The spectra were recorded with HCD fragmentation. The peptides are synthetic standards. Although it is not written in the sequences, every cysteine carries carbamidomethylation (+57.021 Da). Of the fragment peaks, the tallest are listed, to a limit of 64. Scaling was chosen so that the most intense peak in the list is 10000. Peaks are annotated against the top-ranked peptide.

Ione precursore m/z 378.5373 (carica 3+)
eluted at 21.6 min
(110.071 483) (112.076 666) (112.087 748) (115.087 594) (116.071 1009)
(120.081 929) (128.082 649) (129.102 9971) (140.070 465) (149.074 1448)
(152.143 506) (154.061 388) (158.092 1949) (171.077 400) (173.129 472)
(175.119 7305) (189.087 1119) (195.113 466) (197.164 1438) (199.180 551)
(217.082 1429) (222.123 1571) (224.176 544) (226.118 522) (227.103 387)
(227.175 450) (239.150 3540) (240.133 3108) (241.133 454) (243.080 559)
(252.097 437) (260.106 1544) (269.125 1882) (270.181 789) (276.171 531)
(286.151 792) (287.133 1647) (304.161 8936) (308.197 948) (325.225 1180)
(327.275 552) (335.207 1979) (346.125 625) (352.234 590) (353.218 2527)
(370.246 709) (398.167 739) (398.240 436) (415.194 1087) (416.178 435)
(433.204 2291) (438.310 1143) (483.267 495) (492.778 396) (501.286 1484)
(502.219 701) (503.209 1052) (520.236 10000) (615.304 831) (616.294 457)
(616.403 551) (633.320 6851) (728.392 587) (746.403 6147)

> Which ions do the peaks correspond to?
175.119 (y1 +R) | 304.161 (y2 +E) | 433.204 (y3 +E) | 520.236 (y4 +S) | 633.320 (y5 +L) | 746.403 (y6 +L) | 260.106 (b2 +MQ) | 501.286 (b4 +KL) | 158.092 (y1-NH3) | 286.151 (y2-H2O) | 287.133 (y2-NH3) | 415.194 (y3-H2O) | 416.178 (y3-NH3) | 503.209 (y4-NH3) | 615.304 (y5-H2O) | 616.294 (y5-NH3) | 728.392 (y6-H2O) | 492.778 (y8-H2O^2) | 243.080 (b2-NH3) | 189.087 (int SE-CO) | 199.180 (int LL-CO) | 217.082 (int SE) | 227.175 (int LL) | 346.125 (int SEE) | 370.246 (int QKL) | 112.087 (immonium R-NH3)

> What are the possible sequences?
MQKLLSEER (prob. 99%)

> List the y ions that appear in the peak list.
y1, y2, y3, y4, y5 and y6.